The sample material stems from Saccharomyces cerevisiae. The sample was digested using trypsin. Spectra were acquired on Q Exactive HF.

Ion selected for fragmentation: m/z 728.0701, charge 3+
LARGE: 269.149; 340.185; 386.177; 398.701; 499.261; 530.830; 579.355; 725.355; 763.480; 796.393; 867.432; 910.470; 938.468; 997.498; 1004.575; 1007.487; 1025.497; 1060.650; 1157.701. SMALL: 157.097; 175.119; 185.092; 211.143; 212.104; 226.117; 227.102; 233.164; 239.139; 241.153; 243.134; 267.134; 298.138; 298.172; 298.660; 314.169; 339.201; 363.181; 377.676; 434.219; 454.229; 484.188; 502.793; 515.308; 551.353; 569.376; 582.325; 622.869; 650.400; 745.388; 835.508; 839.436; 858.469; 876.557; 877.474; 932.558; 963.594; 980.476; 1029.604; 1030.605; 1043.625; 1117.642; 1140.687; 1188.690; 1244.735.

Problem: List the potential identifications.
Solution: RNDIPEAAASPPSLLSFLRK
ID confidence: confident, 99%

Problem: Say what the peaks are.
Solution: 157.097 [internal-SP-CO], 185.092 [internal-SP], 211.143 [internal-IP], 227.102 [internal-PE], 298.138 [internal-PEA], 298.660 [b5(2+)], 340.185 [internal-IPE], 363.181 [b6(2+)], 386.177 [b3], 398.701 [b7(2+)], 434.219 [b8(2+)], 499.261 [b4], 530.830 [y9(2+)], 579.355 [y10(2+)], 622.869 [y11(2+)], 650.400 [y5], 725.355 [b6], 763.480 [y6], 796.393 [b7], 839.436 [a8], 867.432 [b8], 876.557 [y7], 910.470 [a9], 938.468 [b9], 963.594 [y8], 997.498 [a10], 1007.487 [b10-H2O], 1025.497 [b10], 1043.625 [y9-NH3], 1060.650 [y9], 1140.687 [y10-NH3], 1157.701 [y10], 1244.735 [y11]

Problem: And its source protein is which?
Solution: Oxysterol-binding protein homolog 3 (OSH3, P38713), residues 630 to 649.